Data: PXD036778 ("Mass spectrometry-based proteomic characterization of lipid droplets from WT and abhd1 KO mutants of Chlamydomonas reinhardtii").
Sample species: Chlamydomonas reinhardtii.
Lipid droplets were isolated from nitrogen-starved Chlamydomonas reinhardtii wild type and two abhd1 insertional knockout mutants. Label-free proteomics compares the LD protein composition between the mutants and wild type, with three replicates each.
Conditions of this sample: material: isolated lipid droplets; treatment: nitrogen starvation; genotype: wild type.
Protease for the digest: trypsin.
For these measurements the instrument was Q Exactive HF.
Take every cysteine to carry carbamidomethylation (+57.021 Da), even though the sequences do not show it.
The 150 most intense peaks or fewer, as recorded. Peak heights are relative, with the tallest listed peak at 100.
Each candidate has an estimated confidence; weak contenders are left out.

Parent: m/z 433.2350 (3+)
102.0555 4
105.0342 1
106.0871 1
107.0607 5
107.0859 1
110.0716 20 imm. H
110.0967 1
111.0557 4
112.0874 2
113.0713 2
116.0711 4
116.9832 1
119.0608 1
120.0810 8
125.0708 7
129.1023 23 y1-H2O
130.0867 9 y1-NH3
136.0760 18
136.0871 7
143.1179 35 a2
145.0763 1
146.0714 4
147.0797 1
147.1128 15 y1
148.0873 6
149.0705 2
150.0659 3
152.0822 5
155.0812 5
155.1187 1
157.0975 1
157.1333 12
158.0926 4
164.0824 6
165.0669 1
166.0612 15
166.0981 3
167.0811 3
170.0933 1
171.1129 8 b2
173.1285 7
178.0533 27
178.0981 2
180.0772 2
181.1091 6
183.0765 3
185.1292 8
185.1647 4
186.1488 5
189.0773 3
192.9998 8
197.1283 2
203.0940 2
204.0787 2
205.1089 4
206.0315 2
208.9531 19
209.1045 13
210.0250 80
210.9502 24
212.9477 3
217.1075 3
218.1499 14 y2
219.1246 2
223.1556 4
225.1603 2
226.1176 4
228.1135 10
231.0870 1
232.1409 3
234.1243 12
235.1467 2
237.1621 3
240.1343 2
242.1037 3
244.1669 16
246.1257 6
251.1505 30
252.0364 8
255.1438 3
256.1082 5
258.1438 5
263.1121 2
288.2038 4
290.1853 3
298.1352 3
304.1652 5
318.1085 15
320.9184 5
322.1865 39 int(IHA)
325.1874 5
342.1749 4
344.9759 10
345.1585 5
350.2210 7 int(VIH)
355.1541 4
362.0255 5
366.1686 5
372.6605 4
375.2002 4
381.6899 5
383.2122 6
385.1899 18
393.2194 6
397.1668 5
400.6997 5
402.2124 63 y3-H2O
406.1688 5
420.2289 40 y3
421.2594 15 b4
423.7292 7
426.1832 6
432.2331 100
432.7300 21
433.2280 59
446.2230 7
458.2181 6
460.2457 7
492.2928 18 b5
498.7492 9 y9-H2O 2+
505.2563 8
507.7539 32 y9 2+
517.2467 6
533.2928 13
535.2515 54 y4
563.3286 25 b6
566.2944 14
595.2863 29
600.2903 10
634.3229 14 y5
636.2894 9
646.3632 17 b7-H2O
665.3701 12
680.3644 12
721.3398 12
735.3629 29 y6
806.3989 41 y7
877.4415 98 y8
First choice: AVIHAATVDW[Oxidation]AK
Posterior probability: 90%
PTMs: oxidation on W10
Bond coverage: 10 of 11
Protein: Uncharacterized protein (CHLRE_16g685400v5, A8ISA5)
Location: 233-244
Protein's organism: Chlamydomonas reinhardtii